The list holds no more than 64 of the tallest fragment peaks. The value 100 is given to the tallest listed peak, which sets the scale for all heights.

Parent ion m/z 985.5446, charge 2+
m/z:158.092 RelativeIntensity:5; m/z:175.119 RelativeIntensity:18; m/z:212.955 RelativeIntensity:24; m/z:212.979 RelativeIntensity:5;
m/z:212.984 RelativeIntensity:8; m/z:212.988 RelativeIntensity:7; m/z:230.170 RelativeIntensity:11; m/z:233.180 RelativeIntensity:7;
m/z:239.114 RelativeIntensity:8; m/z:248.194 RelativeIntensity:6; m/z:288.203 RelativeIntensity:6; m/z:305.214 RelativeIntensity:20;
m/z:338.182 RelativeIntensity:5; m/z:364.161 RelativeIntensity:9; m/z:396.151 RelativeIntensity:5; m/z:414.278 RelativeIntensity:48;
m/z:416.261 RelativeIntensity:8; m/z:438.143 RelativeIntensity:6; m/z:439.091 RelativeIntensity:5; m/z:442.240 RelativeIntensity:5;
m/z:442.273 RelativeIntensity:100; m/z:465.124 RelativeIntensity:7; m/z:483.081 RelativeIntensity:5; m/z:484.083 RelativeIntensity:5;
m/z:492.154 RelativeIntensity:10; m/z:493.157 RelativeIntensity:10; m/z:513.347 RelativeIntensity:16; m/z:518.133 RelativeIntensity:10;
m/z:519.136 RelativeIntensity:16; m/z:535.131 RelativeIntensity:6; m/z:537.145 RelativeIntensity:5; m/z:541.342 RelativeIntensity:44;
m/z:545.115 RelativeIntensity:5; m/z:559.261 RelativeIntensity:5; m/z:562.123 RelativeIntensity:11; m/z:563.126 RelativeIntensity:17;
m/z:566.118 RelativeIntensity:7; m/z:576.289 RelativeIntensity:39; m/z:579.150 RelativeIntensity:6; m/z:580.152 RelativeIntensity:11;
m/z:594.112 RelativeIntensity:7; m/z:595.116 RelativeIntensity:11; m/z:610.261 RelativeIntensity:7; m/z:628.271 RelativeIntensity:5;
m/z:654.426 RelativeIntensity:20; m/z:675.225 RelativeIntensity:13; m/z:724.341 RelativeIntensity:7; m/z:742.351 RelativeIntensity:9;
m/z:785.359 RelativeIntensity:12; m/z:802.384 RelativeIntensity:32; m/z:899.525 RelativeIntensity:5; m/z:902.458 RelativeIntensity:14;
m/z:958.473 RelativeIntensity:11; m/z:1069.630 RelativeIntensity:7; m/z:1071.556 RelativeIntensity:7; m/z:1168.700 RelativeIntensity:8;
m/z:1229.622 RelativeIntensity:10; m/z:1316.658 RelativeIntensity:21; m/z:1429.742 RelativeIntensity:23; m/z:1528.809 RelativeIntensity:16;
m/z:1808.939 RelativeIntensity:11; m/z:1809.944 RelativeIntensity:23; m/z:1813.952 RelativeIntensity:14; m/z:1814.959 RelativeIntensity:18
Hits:
1) [TMTpro]-HVLSGTLGVPEHTYR (firm)
Mods: a TMTpro tag on the N-terminus | Chemical formula: C82[13C]7H141N23[15N]2O25 | Theoretical neutral mass: 1969.0706 Da | Share of listed intensity explained: 58% | Bonds covered: 11 of 14 | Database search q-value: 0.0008 | Source protein: Thy-1 membrane glycoprotein (Thy1, P01830) | Residues: 61-75 | Neutral mass: 1969.075 Da | Order not fixed by the main ion series: G5-T6, P10-E11, H12-T13
Assigned peaks: y1 +R 175.119 | y2 +Y 338.182 | y4 +HT 576.289 | y6 +PE 802.384 | y8 +GV 958.473 | y9 +L 1071.556 | y11 +GT 1229.622 | y12 +S 1316.658 | y13 +L 1429.742 | y14 +V 1528.809 | b1 +[TMTpro]-H 442.273 | b2 +V 541.342 | b3 +L 654.426 | b6 +SGT 899.525 | b8 +LG 1069.630 | b9 +V 1168.700 | y1-NH3 158.092 | y4-NH3 559.261 | y6-NH3 785.359 | a1 414.278 | a2 513.347 | int(HT) 239.114 | int(PEH) 364.161 | int(PEHTY) 628.271 | tag ion 305.214

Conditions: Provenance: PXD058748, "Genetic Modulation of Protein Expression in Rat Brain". Species of origin: Rattus norvegicus. Recorded for this sample: material: whole brain. The peptides come from proteins digested with trypsin. Data were collected with HCD fragmentation on Orbitrap Fusion.